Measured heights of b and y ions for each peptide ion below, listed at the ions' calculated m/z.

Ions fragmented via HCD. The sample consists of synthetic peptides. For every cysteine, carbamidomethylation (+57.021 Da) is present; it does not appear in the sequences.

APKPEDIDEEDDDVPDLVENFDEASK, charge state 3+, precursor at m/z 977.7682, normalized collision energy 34
147.113	10	y1
169.097	11	b2
234.145	18	y2
297.192	16	b3
305.182	23	y3
433.716	3	b8 2+
434.225	25	y4
523.287	5	b5
549.251	26	y5
562.759	5	b10 2+
620.272	6	b11 2+
638.314	14	b6
677.786	5	b12 2+
682.322	22	y12 2+
696.320	24	y6
735.299	17	b13 2+
751.398	18	b7
810.363	45	y7
866.425	22	b8
939.405	72	y8
995.468	22	b9
1038.474	51	y9
1124.511	13	b10
1151.558	27	y10
1239.538	6	b11
1266.585	27	y11
1354.564	5	b12
1363.638	100	y12
1469.591	34	b13
1568.660	30	b14

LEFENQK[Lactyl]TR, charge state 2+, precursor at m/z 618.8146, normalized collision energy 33
175.119	17	y1
243.134	46	b2
276.167	15	y2
359.696	1	y5 2+
390.202	4	b3
476.283	22	y3
497.751	4	y7 2+
604.341	16	y4
718.384	57	y5
847.427	46	y6
994.495	100	y7
1123.538	19	y8

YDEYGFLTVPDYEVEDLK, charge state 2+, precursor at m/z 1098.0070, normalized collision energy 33
147.113	19	y1
260.197	14	y2
279.098	49	b2
408.140	54	b3
504.266	18	y4
603.335	24	y5
732.377	21	y6
1107.520	100	y9
1206.589	27	y10
1307.637	18	y11

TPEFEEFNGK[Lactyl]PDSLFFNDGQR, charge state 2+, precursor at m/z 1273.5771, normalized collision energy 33
175.119	16	y1
199.108	15	b2
328.150	23	b3
360.199	71	y3
475.219	14	b4
475.226	14	y4
589.269	11	y5
604.261	11	b5
733.304	11	b6
736.337	14	y6
880.372	4	b7
883.406	17	y7
996.490	4	y8
1051.437	4	b9
1083.522	42	y9
1198.549	4	y10
1295.601	100	y11
1495.718	6	y12
1552.739	17	y13
1666.782	12	y14
1813.850	8	y15

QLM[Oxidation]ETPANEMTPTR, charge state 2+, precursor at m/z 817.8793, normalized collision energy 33
175.119	42	y1
373.219	38	y3
474.267	12	y4
848.393	7	y7
1016.483	100	y9
1117.531	8	y10

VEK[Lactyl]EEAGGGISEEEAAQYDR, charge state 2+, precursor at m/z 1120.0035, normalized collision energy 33
175.119	45	y1
229.118	14	b2
290.146	13	y2
429.234	55	b3
453.209	26	y3
558.277	19	b4
581.268	22	y4
652.305	25	y5
723.342	39	y6
852.385	22	y7
929.421	14	b9
981.427	30	y8
1110.470	11	y9
1197.502	100	y10
1310.586	11	y11
1367.607	36	y12
1424.629	43	y13
1481.650	89	y14
1552.687	55	y15
1681.730	30	y16
1810.773	16	y17

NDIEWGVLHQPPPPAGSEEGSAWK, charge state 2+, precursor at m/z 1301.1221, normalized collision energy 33
230.077	13	b2
333.192	11	y2
472.204	9	b4
715.305	9	b6
814.373	16	b7
894.439	9	y17 2+
1064.516	19	b9
1118.511	11	y11
1192.575	41	b10
1215.564	41	y12
1312.617	39	y13
1409.670	100	y14